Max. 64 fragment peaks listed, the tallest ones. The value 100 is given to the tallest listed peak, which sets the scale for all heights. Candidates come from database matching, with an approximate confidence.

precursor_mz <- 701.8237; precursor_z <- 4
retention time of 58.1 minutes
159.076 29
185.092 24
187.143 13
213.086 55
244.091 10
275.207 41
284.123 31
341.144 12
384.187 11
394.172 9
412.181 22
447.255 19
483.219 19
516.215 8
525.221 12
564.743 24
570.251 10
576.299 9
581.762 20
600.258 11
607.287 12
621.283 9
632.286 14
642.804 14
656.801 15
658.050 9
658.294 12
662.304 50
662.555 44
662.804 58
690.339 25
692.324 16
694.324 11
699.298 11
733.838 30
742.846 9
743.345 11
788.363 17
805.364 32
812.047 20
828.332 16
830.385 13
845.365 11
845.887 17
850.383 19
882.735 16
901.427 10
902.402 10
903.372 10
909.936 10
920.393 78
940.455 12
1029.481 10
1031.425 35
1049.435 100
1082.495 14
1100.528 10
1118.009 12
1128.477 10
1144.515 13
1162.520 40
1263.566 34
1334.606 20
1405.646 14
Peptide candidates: {"GTPDAGAASEEKGDIAATLEDDNEGDKK": "firm"}
Molecular formula: C113H182N32O51; Monoisotopic mass: 2803.2632 Da; Cleavages seen: 19 of 27; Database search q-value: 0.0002; Precursor neutral mass: 2803.266 Da
Fragment annotation:
ion	m/z
b2	159.076
int(PD-CO)	185.092
int(PD)	213.086
int(NE)	244.091
y2	275.207
int(PDA)	284.123
int(PDAG)	341.144
int(PDAGA)	412.181
y4	447.255
int(PDAGAA)	483.219
y9-H2O²⁺	516.215
y9²⁺	525.221
b7	570.251
y5	576.299
y10²⁺	581.762
y11²⁺	632.286
y26⁴⁺	662.304
y26⁴⁺ iso1	662.555
y26⁴⁺ iso2	662.804
y6	690.339
y13-H2O²⁺	694.324
y23³⁺	788.363
y7	805.364
y24³⁺	812.047
y16²⁺	845.887
y25³⁺	850.383
y26³⁺	882.735
y17-NH3²⁺	901.427
y8-NH3	903.372
y17²⁺	909.936
y8	920.393
y9-H2O	1031.425
y9	1049.435
y20²⁺	1082.495
y21²⁺	1118.009
y10-H2O	1144.515
y10	1162.520
y11	1263.566
y12	1334.606
y13	1405.646

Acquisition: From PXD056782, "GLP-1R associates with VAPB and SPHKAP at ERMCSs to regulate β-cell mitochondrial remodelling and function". The sample originates from Rattus norvegicus. Enzyme used for proteolysis: trypsin. The fragmentation method was HCD, and the measurements were made on Q Exactive.